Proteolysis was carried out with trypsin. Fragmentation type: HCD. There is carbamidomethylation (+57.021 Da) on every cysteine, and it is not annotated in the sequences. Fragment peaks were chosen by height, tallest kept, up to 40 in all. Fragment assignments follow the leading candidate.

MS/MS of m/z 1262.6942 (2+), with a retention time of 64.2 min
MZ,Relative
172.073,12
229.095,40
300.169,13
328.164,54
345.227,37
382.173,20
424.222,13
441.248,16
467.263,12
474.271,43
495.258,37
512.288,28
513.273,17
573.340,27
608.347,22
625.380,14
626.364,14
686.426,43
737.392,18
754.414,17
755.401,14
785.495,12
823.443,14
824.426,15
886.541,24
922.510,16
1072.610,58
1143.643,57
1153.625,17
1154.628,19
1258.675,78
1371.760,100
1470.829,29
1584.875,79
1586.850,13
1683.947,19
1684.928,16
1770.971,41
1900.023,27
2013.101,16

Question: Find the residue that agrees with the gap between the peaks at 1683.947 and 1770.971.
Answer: The spacing comes out at 87.024. That corresponds to serine (S), residue mass 87.032.

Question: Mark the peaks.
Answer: y3 +GLR 345.227 | y4 +E 474.271 | y5 +V 573.340 | y6 +L 686.426 | y7 +V 785.495 | y8 +T 886.541 | y10 +GE 1072.610 | y11 +A 1143.643 | y12 +D 1258.675 | y13 +I 1371.760 | y14 +V 1470.829 | y15 +N 1584.875 | y16 +V 1683.947 | y17 +S 1770.971 | y18 +E 1900.023 | y19 +L 2013.101 | b2 +NG 172.073 | b3 +G 229.095 | b4 +V 328.164 | b5 +I 441.248 | b6 +A 512.288 | b8 +LE 754.414 | b12 1153.625 | b5-NH3 424.222 | b6-NH3 495.258 | b7-NH3 608.347 | b8-NH3 737.392 | b9-H2O 823.443 | b9-NH3 824.426 | b10-H2O 922.510 | a4 300.169 | b12 iso1 1154.628

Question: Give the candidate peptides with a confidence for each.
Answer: NGGVIALESVNVIDAGETVLVEGLR
Certainty: confident

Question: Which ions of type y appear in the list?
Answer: y3, y4, y5, y6, y7, y8, y10, y11, y12, y13, y14, y15, y16, y17, y18 and y19.